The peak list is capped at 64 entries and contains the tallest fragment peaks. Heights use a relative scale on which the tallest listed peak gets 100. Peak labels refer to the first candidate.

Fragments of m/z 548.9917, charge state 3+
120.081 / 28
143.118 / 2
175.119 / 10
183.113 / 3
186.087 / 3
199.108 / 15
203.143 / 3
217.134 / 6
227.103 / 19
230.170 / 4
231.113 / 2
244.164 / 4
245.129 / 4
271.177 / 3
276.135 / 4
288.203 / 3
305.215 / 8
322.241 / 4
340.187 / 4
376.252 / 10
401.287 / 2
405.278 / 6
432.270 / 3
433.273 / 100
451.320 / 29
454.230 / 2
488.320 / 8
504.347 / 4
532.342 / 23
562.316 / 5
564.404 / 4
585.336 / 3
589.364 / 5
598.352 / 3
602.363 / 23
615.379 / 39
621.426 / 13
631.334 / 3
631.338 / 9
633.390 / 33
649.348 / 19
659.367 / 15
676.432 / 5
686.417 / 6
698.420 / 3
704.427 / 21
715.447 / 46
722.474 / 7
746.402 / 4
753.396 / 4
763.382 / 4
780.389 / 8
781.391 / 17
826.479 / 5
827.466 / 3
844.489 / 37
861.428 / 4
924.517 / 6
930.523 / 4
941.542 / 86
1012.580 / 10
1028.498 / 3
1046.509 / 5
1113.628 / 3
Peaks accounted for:
175.119,y1
288.203,y2
401.287,y3
488.320,y4
602.363,y5
715.447,y6
844.489,y7
941.542,y8
1012.580,y9
1113.628,y10
433.273,b1
532.342,b2
633.390,b3
704.427,b4
930.523,b6
271.177,y2-NH3
585.336,y5-NH3
698.420,y6-NH3
826.479,y7-H2O
827.466,y7-NH3
924.517,y8-NH3
615.379,b3-H2O
686.417,b4-H2O
405.278,a1
504.347,a2
676.432,a4
199.108,int(PE-CO)
227.103,int(PE)
340.187,int(PEL)
454.230,int(PELN)
305.215,tag ion
Likeliest peptide: [TMTpro]-QVTAPELNSIIR
Probability: 0.99
Intensity explained: 69%
Bond coverage: 11 of 11
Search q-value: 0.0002
Observed mass: 1643.953 Da
Residues the ladder does not order: none

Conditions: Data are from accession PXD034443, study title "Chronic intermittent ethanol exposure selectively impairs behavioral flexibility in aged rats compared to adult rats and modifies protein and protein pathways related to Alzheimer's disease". Organism(s): Rattus norvegicus. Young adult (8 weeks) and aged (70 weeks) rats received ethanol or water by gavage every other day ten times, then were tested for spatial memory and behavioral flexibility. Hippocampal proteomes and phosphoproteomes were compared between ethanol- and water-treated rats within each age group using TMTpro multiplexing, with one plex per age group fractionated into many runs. Sample details: material: hippocampus; time: young adult (8 weeks old at start); tmt mix: ethanol gavage and water gavage rats; fraction: 2. The protease here was trypsin. The measurements were made on Q Exactive HF.